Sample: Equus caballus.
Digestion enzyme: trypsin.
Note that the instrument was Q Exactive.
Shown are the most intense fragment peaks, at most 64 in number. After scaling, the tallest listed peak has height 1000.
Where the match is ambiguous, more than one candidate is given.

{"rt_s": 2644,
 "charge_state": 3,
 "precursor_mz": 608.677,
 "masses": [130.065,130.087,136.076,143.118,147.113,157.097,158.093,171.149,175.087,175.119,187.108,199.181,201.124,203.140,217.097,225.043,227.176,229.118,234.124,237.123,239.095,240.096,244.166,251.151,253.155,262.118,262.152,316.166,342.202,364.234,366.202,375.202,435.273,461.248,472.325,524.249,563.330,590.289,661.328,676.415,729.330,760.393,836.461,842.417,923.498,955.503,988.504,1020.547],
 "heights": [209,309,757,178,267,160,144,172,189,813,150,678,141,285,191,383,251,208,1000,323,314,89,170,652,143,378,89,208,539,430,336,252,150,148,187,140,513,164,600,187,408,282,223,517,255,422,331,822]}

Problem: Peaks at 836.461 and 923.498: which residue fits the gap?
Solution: With a residue mass of 87.032, serine (S) matches the gap of 87.037.

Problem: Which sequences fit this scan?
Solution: LHIAQLQPSSNYLALR - 0.99

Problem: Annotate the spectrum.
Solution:
Y immonium: 136.076
y1-NH3: 158.093
y1: 175.119
b2: 251.151
b3: 364.234
b4: 435.273
y4: 472.325
b5: 563.330
b6: 676.415
b14-NH3 2+: 760.393
y7: 836.461
y8: 923.498
y9: 1020.547

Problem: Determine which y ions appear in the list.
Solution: y1, y4, y7, y8 and y9.

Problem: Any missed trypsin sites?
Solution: The peptide contains none.